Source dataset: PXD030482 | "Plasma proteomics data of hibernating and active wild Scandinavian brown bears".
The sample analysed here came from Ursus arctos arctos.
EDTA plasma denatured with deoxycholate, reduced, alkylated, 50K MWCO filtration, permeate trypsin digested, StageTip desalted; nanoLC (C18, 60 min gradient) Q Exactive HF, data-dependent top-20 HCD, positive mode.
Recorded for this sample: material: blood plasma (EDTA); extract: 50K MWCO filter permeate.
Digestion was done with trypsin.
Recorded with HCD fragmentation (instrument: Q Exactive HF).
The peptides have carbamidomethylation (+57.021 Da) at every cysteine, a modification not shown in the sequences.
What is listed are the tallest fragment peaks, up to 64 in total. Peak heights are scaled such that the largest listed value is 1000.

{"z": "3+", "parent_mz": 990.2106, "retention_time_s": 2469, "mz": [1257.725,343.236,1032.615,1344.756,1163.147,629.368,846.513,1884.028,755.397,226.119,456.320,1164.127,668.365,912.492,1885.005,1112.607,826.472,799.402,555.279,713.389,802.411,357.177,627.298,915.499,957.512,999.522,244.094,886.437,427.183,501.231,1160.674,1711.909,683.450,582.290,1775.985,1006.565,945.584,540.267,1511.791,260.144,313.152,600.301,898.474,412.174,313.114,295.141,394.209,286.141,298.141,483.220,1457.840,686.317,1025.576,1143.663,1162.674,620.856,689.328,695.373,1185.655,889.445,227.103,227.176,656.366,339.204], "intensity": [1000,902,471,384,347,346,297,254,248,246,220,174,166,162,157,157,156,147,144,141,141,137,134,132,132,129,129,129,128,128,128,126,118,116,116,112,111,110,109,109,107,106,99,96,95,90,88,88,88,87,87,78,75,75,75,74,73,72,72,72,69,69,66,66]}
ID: AVDQSVLLMKPEAELSPQSVYNLLPVK
Reliability: 0.99
Chemical formula: C134H222N32O41S
Theoretical neutral mass: 2967.5991 Da
Error: +3.7 ppm
Backbone bonds with an ion: 17 of 26
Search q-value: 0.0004
Protein match: Pregnancy zone protein-like (LOC103669182, A0A8M1H324)
Location: 597-623
Precursor neutral mass: 2967.610 Da
Residues whose order the peaks leave open: A1-D3, Q4-S5, P11-E14, N22-L23, P25-K27
Annotation:
1257.725 → y11
343.236 → y3
1032.615 → y9
1344.756 → y12
629.368 → y11++
846.513 → y7
1884.028 → y17
226.119 → int(PQ)
456.320 → y4
826.472 → b8
713.389 → b7
627.298 → int(PEAELS)
957.512 → b9
244.094 → int(DQ)
427.183 → int(PEAE)
501.231 → b5
1160.674 → y10
1711.909 → b16
683.450 → y6
582.290 → b6-H2O
1006.565 → y18++
945.584 → y8
540.267 → int(PEAEL)
1511.791 → b14
260.144 → int(MK)
313.152 → int(SPQ)
600.301 → b6
295.141 → int(SPQ-H2O)
286.141 → b3
298.141 → int(PEA)
483.220 → b5-H2O
1457.840 → y13
620.856 → y11-NH3++
689.328 → int(PQSVYN)
695.373 → b7-H2O
227.103 → int(PE)
227.176 → int(LL)